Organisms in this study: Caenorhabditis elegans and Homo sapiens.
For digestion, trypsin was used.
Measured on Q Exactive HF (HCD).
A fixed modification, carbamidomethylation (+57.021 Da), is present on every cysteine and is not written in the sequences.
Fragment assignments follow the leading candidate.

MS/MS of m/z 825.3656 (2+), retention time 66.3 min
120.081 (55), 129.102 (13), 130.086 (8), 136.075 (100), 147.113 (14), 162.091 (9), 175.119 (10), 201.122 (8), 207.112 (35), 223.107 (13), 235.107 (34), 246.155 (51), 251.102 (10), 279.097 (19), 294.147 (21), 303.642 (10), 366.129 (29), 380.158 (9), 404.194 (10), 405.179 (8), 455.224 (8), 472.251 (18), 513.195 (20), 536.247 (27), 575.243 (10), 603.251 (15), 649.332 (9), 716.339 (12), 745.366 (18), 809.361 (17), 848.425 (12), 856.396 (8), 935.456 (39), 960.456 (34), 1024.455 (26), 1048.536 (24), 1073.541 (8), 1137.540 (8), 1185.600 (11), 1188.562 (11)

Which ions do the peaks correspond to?
147.113 y1 +K; 294.147 y2 +M[Oxidation]; 536.247 y4 +NQ; 649.332 y5 +I; 809.361 y6 +C; 405.179 y6++; 1024.455 y8 +SQ; 1137.540 y9 +L; 235.107 b2 +FS; 513.195 b4 +YD; 129.102 y1-H2O; 130.086 y1-NH3; 404.194 y3-H2O; 472.251 y4-CH4SO; 745.366 y6-CH4SO; 960.456 y8-CH4SO; 1073.541 y9-CH4SO; 1188.562 y10-CH4SO; 380.158 b3-H2O; 207.112 a2; 201.122 int. LS; 223.107 int. SY-CO; 251.102 int. SY; 279.097 int. YD; 366.129 int. SYD; 120.081 immonium F; 136.075 immonium Y

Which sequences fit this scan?
FSYDLSQCINQM[Oxidation]K
Estimated probability: 0.99

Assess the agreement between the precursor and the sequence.
Theoretical m/z = 825.3685, thus error = -3.6 ppm.

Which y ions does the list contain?
y1, y2, y4, y5, y6, y8 and y9.

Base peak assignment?
What appears at m/z 136.075 is immonium Y, namely the immonium ion of tyrosine.

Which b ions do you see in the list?
b2 and b4.